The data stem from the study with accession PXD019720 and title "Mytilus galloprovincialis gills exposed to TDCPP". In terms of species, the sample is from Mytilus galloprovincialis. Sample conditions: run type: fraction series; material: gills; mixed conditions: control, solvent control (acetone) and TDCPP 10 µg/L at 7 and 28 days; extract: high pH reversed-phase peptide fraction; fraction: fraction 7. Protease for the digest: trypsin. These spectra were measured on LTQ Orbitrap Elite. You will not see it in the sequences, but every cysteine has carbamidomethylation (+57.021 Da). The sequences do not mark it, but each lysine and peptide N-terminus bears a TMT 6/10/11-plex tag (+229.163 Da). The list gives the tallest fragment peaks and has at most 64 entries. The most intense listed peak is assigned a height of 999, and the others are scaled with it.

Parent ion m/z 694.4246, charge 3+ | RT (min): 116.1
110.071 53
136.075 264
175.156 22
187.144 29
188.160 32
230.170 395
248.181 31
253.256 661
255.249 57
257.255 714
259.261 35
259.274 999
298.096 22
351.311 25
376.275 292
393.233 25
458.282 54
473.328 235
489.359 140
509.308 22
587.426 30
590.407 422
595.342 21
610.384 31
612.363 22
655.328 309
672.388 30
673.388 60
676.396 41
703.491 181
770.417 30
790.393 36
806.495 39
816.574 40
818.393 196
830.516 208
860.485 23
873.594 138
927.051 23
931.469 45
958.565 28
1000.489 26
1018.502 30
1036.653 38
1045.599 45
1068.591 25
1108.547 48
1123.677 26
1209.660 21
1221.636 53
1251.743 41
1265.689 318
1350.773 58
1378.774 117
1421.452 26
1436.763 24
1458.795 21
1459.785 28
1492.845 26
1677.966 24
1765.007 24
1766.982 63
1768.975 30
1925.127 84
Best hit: KQDQSYGLITIK [0.99]
Mods: only the fixed ones
Chemical formula: C86[13C]12H164N19[15N]3O26
Theoretical neutral mass: 2080.2501 Da
Error: +0.9 ppm
Share of listed intensity explained: 38%
Cleavages seen: 10 of 11
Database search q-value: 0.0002
Neutral mass: 2080.252 Da
Residues whose order the peaks leave open: Q2-D3
Ion assignments: 136.075 -> immonium Y, 230.170 -> whole tag, 376.275 -> y1, 489.359 -> y2, 587.426 -> b1, 590.407 -> y3, 703.491 -> y4, 816.574 -> y5, 830.516 -> b3, 873.594 -> y6, 958.565 -> b4, 1036.653 -> y7, 1045.599 -> b5, 1123.677 -> y8, 1251.743 -> y9, 1265.689 -> b7, 1350.773 -> a8, 1378.774 -> b8